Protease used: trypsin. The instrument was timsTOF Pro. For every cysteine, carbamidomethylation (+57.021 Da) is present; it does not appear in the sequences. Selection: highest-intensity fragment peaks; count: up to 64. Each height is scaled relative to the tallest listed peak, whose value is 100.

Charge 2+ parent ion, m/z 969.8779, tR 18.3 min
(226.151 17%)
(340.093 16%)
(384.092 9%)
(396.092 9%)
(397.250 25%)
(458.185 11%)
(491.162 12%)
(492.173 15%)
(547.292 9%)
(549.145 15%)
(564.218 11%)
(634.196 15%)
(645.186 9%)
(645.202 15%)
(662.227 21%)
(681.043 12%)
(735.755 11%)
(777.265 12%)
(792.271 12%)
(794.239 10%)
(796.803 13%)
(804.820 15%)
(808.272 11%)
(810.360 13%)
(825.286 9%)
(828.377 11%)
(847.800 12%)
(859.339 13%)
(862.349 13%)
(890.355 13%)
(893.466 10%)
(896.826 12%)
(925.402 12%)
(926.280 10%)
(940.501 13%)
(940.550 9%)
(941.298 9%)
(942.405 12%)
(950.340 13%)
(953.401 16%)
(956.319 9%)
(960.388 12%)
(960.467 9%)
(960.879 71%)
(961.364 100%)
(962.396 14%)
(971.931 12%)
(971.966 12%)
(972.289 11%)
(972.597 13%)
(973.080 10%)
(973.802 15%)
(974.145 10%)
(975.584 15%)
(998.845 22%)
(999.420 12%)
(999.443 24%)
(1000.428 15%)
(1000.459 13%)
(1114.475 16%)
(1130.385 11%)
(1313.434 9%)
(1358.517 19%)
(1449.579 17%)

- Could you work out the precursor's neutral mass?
  From (m/z − 1.00728) × 2 we get 1937.741 Da.

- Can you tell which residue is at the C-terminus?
  The residue is lysine (K).

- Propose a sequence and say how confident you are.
  CGLCGNYDGNSDNDHLK (0.99)

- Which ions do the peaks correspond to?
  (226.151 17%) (unknown)
(340.093 16%) (unknown)
(384.092 9%) (unknown)
(396.092 9%) (unknown)
(397.250 25%) (y3)
(458.185 11%) (unknown)
(491.162 12%) (b4)
(492.173 15%) (unknown)
(547.292 9%) (unknown)
(549.145 15%) (unknown)
(564.218 11%) (unknown)
(634.196 15%) (unknown)
(645.186 9%) (unknown)
(645.202 15%) (b6-NH3)
(662.227 21%) (b6)
(681.043 12%) (unknown)
(735.755 11%) (unknown)
(777.265 12%) (unknown)
(792.271 12%) (unknown)
(794.239 10%) (unknown)
(796.803 13%) (unknown)
(804.820 15%) (y14++)
(808.272 11%) (b7-NH3)
(810.360 13%) (y7-H2O)
(825.286 9%) (b7)
(828.377 11%) (y7)
(847.800 12%) (unknown)
(859.339 13%) (unknown)
(862.349 13%) (unknown)
(890.355 13%) (unknown)
(893.466 10%) (unknown)
(896.826 12%) (b16++)
(925.402 12%) (y8-NH3)
(926.280 10%) (unknown)
(940.501 13%) (unknown)
(940.550 9%) (unknown)
(941.298 9%) (unknown)
(942.405 12%) (y8)
(950.340 13%) (unknown)
(953.401 16%) (unknown)
(956.319 9%) (unknown)
(960.388 12%) (unknown)
(960.467 9%) (unknown)
(960.879 71%) (parent-H2O++)
(961.364 100%) (parent-NH3++)
(962.396 14%) (unknown)
(971.931 12%) (unknown)
(971.966 12%) (unknown)
(972.289 11%) (unknown)
(972.597 13%) (unknown)
(973.080 10%) (unknown)
(973.802 15%) (unknown)
(974.145 10%) (unknown)
(975.584 15%) (unknown)
(998.845 22%) (unknown)
(999.420 12%) (unknown)
(999.443 24%) (y9)
(1000.428 15%) (unknown)
(1000.459 13%) (unknown)
(1114.475 16%) (y10)
(1130.385 11%) (unknown)
(1313.434 9%) (b12)
(1358.517 19%) (unknown)
(1449.579 17%) (unknown)